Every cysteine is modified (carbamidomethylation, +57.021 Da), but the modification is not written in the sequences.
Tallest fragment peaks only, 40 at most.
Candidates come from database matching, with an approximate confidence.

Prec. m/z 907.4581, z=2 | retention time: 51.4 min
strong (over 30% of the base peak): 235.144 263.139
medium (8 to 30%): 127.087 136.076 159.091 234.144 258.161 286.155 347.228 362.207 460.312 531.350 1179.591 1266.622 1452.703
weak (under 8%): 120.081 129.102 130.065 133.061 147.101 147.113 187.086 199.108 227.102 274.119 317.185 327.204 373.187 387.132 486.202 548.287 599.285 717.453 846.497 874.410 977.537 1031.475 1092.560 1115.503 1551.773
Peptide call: YVVWSSDMESVALLSK
Est. probability: 99%
Modifications: none | Chemical formula: C82H128N18O26S | Calculated mass: 1812.8968 Da | Precursor error: +2.7 ppm | Neutral mass: 1812.902 Da | Order not fixed by the main ion series: Y1-V2, S10-V11
Annotated peaks: 147.113 (y(1)); 234.144 (y(2)); 347.228 (y(3)); 460.312 (y(4)); 531.350 (y(5)); 717.453 (y(7)); 846.497 (y(8)); 977.537 (y(9)); 1092.560 (y(10)); 1179.591 (y(11)); 1266.622 (y(12)); 1452.703 (y(13)); 1551.773 (y(14)); 263.139 (b(2)); 362.207 (b(3)); 548.287 (b(4)); 129.102 (y(1)-H2O); 235.144 (a(2)); 258.161 (int(VW-CO)); 274.119 (int(WS)); 286.155 (int(VW)); 373.187 (int(VWS)); 136.076 (imm(Y)); 159.091 (imm(W))

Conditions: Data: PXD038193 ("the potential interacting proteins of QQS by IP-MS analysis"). Sample species: Arabidopsis thaliana. The sample: material: anthers; time: flower stage 12-15; genotype: QQS overexpression (35S:QQS-GFP); extract: anti-GFP immunoprecipitation. Proteins were cut into peptides with trypsin. The instrument was LTQ, and the fragmentation method was HCD.